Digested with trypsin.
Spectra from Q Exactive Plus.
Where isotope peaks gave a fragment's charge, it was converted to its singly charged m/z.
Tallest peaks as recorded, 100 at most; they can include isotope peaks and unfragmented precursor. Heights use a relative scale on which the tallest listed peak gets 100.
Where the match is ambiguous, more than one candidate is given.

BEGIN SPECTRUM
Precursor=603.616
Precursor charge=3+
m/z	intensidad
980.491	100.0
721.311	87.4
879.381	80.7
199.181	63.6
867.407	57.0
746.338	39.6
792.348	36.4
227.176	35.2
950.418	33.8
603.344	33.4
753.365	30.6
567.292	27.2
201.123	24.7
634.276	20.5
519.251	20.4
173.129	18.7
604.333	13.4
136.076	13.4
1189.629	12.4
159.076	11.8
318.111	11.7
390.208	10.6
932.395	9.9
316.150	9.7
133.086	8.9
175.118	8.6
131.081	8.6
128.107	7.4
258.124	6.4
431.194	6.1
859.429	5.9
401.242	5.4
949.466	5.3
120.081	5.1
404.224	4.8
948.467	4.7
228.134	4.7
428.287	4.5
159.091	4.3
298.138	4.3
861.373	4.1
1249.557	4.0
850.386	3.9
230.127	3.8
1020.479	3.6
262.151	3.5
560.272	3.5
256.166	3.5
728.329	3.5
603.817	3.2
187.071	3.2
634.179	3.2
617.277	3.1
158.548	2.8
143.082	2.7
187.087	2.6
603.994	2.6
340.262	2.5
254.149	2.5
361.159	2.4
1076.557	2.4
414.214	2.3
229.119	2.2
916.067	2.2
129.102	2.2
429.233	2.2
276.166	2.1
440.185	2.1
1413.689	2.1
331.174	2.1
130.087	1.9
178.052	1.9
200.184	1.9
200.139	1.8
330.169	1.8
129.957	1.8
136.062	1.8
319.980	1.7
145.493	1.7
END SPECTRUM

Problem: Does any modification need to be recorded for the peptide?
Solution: Negative.

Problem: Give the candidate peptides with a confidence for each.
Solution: VTDIMGEIASASDEQSR
ID confidence: near certain
Also possible: none in contention

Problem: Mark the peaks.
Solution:
* 721.311 = y6
* 879.381 = y8
* 746.338 = b7
* 792.348 = y7
* 950.418 = y9
* 201.123 = b2
* 634.276 = y5
* 519.251 = y4
* 173.129 = a2
* 159.076 = internal AS
* 318.111 = internal MGE
* 390.208 = y3
* 932.395 = y9-H2O
* 316.150 = b3
* 175.118 = y1
* 131.081 = internal AS-CO
* 431.194 = y8-H2O++
* 859.429 = b8
* 401.242 = a4
* 298.138 = b3-H2O
* 861.373 = y8-H2O
* 1249.557 = y12
* 262.151 = y2
* 560.272 = b5
* 728.329 = b7-H2O
* 187.071 = internal GE
* 361.159 = y6++
* 229.119 = internal DI
* 429.233 = b4